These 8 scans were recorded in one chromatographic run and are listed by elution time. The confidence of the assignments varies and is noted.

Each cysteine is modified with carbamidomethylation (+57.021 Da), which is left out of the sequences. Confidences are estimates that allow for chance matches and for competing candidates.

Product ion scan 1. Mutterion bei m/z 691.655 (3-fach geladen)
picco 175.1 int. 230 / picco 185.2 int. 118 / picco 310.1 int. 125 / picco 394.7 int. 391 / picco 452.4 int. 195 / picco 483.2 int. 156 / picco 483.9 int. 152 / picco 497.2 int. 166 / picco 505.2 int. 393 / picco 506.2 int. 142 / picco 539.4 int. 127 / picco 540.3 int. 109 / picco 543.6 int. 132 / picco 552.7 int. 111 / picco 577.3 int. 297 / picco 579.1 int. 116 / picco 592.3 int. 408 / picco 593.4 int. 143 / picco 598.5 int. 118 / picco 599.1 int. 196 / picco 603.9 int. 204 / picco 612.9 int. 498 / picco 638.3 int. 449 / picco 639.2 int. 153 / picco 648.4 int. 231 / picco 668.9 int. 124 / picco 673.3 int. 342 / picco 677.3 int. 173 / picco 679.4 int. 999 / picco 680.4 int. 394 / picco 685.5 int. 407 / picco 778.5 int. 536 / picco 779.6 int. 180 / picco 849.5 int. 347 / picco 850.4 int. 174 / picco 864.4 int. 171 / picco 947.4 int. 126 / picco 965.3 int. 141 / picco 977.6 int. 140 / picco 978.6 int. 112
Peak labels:
y1 175.1
y4 505.2
y5 592.3
y6 679.4
y7 778.5
y8 849.5
y10 977.6
b6 638.3
b8 864.4
b9 965.3
b9^2 483.2
b11^2 577.3
b12^2 612.9
b13^2 648.4
b9-H2O 947.4
b12-H2O^2 603.9
p-H2O^3 685.5
y4+i 506.2
y5+i 593.4
b6+i 639.2
y6+i 680.4
y7+i 779.6
y8+i 850.4
y10+i 978.6
Proposed peptide: IHGSNEPETMGAAVSSGCIR
Probability: 99%
Alternatives: none
Chemical formula: C83H137N27O31S2
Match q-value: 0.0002
Order not shown by the fragments: I1-E6, P7-E8, G17-I19

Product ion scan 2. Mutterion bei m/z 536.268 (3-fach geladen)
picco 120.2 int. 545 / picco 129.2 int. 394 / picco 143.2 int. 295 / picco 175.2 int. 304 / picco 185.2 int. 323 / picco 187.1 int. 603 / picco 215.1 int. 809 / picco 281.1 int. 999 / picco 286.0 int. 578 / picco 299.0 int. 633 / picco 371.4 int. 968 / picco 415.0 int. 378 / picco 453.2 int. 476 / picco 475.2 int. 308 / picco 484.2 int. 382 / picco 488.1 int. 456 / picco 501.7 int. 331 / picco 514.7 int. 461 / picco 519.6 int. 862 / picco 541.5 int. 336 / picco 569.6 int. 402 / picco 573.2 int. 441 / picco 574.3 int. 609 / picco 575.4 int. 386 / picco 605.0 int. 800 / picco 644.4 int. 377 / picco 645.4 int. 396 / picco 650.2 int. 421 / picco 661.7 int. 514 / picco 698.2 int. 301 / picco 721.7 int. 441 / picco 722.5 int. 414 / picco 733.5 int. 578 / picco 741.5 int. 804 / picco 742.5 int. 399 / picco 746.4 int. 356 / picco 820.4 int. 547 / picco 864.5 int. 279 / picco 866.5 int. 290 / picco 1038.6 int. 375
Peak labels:
y8 820.4
y9^2 484.2
y10 1038.6
y10^2 519.6
y11^2 569.6
y12^2 605.0
y13^2 661.7
b2 215.1
b3 286.0
a2 187.1
Proposed peptide: VDALAVAM[Oxidation]GTSHGAYK
Probability: 90%
Alternatives: none
Chemical formula: C69H111N19O23S
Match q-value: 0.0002
Organism: Methylorubrum extorquens
Order not shown by the fragments: V1-D2, G9-K16

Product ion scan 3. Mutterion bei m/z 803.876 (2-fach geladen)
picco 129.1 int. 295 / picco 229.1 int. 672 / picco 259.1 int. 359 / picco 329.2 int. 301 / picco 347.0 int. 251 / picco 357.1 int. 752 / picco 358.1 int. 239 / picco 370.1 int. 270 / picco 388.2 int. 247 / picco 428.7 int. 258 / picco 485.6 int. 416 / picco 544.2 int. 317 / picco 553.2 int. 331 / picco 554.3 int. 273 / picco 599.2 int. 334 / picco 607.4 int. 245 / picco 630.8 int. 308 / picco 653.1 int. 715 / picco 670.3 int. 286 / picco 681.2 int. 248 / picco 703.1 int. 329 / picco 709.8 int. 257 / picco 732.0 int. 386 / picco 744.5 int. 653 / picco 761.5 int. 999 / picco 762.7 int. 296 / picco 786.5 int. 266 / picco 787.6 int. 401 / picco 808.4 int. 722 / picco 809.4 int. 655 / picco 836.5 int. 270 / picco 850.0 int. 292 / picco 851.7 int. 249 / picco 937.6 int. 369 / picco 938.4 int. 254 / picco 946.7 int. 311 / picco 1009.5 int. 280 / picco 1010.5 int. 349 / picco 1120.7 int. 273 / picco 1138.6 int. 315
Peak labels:
y4 553.2
y7 808.4
y8 937.6
b2 229.1
b3 357.1
b5 599.2
b6 670.3
y1-H2O 129.1
y3-H2O 388.2
a3 329.2
b3+i 358.1
y8+i 938.4
Proposed peptide: VEQLEAEPSAM[Oxidation]MQK
Probability: 55%
Alternatives: VEQLEAEPSAMM[Oxidation]QK (confidence 35%)
Too few site-determining ions to place the modification firmly.
Organism: Methylorubrum extorquens

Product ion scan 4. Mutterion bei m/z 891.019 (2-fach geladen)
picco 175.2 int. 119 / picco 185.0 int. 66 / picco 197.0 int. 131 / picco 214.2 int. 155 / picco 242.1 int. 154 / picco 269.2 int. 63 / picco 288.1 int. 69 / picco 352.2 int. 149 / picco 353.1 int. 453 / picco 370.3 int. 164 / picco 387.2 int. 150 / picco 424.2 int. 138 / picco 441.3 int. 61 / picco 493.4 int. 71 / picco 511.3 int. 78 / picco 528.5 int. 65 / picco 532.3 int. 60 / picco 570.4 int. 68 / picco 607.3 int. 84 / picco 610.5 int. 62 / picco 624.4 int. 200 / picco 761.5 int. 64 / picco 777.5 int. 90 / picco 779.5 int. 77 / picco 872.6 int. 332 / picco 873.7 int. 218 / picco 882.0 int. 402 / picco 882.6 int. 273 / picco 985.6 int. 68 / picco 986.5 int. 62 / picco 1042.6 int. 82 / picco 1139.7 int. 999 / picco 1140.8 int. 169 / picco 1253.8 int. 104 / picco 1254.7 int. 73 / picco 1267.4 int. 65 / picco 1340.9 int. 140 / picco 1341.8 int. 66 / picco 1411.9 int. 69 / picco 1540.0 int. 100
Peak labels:
y1 175.2
y2 288.1
y3 387.2
y8 872.6
y9 985.6
y9^2 493.4
y10 1042.6
y11 1139.7
y11^2 570.4
y12 1253.8
y13 1340.9
y14 1411.9
y15 1540.0
b2 242.1
b3 370.3
b4 441.3
b5 528.5
y15-H2O^2 761.5
b3-H2O 352.2
b3-NH3 353.1
b4-NH3 424.2
b5-NH3 511.3
b6-H2O 624.4
b8-NH3 779.5
a2 214.2
p-H2O^2 882.0
y8+i 873.7
y11+i 1140.8
y12+i 1254.7
y13+i 1341.8
Proposed peptide: QIQASNPGLGTTIIVLR
Probability: 99%
Alternatives: none
Chemical formula: C78H137N23O24
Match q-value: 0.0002
Order not shown by the fragments: Q1-I2, G10-I14

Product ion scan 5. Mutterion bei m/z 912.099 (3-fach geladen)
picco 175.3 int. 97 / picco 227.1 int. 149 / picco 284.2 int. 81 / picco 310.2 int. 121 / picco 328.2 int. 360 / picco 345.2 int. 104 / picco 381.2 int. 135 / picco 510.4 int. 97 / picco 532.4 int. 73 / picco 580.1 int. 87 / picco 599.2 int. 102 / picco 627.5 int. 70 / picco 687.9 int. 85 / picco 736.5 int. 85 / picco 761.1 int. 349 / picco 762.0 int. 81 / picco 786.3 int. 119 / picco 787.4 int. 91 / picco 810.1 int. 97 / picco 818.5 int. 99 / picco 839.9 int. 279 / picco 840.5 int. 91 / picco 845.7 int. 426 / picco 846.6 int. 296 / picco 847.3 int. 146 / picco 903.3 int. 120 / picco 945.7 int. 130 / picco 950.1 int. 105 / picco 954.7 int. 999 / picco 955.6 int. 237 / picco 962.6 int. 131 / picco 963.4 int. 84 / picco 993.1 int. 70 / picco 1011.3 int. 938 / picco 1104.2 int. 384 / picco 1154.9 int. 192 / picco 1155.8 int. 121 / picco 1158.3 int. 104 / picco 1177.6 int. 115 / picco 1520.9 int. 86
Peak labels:
y2 310.2
y12 1520.9
y12^2 761.1
y16^2 954.7
y17^2 1011.3
y18^2 1104.2
y18^3 736.5
y19^2 1154.9
y21^3 845.7
y7-NH3 847.3
Proposed peptide: EAPETWLSEGNPWEFPRPEATYK
Probability: 90%
Alternatives: none
Chemical formula: C126H176N30O39
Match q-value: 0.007
Order not shown by the fragments: E1-A2, P3-E4, S8-N11, P12-T21, Y22-K23

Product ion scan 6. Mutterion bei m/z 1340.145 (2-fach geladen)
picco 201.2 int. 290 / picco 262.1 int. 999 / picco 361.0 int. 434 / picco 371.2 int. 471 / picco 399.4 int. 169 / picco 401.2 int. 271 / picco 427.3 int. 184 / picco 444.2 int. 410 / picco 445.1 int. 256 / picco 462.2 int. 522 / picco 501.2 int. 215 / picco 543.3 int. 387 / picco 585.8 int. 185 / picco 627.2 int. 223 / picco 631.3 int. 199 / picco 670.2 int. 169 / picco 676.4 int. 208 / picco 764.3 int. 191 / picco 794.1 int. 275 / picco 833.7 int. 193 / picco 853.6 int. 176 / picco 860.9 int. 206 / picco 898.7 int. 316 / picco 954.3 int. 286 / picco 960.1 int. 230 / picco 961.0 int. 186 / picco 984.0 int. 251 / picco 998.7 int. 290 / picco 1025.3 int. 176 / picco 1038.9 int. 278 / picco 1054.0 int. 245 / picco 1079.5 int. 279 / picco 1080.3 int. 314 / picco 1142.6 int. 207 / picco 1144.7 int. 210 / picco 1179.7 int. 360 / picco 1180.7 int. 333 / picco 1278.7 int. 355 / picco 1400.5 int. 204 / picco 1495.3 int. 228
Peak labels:
y3 371.2
y5 543.3
y11 1179.7
y12 1278.7
y18^2 954.3
b2 262.1
b3 361.0
b4 462.2
b6 676.4
y6-NH3 627.2
b4-H2O 444.2
y11+i 1180.7
Proposed peptide: FNVTVDPDGDDLLVTFDDGTTAPVR
Probability: 90%
Alternatives: none
Chemical formula: C117H179N29O43
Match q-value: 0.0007
Order not shown by the fragments: F1-N2, V5-D6, D8-L13, T15-T20, T21-A22, P23-R25

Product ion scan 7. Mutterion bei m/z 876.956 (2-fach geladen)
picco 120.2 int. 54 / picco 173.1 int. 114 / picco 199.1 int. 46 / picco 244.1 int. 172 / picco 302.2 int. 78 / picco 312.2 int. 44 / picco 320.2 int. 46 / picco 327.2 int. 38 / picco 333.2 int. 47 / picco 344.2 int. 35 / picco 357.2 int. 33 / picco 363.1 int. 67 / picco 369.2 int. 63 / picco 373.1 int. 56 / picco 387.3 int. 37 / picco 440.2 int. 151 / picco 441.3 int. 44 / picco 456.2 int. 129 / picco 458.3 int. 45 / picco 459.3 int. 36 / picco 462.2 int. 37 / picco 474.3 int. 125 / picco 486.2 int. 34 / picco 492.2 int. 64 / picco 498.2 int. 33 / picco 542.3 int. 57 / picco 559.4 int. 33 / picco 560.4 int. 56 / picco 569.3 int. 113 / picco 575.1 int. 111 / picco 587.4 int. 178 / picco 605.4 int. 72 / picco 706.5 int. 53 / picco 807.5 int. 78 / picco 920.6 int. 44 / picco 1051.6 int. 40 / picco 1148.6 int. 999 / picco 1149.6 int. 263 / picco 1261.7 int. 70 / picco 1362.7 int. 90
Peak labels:
y3 333.2
y4 462.2
y6 706.5
y7 807.5
y8 920.6
y9 1051.6
y10 1148.6
y11 1261.7
y12 1362.7
b2 173.1
b3 244.1
b5 492.2
b6 605.4
b4-H2O 373.1
b5-H2O 474.3
b6-H2O 587.4
a4 363.1
y10^2 or y5 575.1
immonium F 120.2
y10+i 1149.6
Proposed peptide: TAAFTLPMLTMLETGR
Probability: 99%
Alternatives: none
Chemical formula: C77H129N19O23S2
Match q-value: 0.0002
Order not shown by the fragments: T1-A2, M11-L12, T14-R16

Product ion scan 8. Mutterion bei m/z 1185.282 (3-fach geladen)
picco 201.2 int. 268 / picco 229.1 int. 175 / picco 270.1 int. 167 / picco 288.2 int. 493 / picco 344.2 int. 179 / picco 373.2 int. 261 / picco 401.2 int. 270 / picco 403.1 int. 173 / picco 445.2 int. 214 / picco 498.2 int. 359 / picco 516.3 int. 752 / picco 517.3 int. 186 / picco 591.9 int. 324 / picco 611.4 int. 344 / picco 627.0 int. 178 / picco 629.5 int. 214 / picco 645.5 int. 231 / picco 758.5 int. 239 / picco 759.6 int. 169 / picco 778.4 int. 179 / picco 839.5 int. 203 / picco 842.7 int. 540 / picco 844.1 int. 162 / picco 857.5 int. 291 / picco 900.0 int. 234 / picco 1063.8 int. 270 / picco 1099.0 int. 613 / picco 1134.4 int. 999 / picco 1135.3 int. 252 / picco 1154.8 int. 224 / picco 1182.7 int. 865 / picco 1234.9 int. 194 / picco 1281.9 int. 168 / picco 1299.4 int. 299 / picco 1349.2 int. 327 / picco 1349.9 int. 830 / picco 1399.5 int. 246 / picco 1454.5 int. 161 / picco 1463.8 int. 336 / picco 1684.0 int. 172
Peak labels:
y6 778.4
y10 1182.7
y10^2 591.9
y11 1281.9
y21^2 1099.0
y22^2 1134.4
y26^2 1349.2
b3 288.2
b4 401.2
b4^2 201.2
b5 516.3
b6 629.5
b7 758.5
b8 857.5
y28-H2O^2 1454.5
b3-H2O 270.1
b5-H2O 498.2
b6-H2O 611.4
b8-H2O 839.5
b5+i 517.3
Proposed peptide: ATDLDIEVTETVAADVLDAGATTVPAHVIYDIVR
Probability: 90%
Alternatives: none
Chemical formula: C156H253N39O55
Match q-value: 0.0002
Order not shown by the fragments: A1-D3, T9-V12, A14-T23, P25-V28, I29-R34

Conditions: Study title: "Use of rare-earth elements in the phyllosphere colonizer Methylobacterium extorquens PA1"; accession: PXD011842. Material from Methylorubrum extorquens PA1 was analysed. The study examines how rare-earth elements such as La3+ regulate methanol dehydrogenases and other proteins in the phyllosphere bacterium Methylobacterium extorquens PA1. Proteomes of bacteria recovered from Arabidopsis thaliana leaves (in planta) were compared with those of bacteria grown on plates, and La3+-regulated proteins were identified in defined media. Conditions of this sample: strain: PA1; material: bacterial cells. The digest was prepared with trypsin. The measurements used Orbitrap Fusion as the mass spectrometer and HCD for fragmentation. Fragment m/z values are accurate only to about 0.5.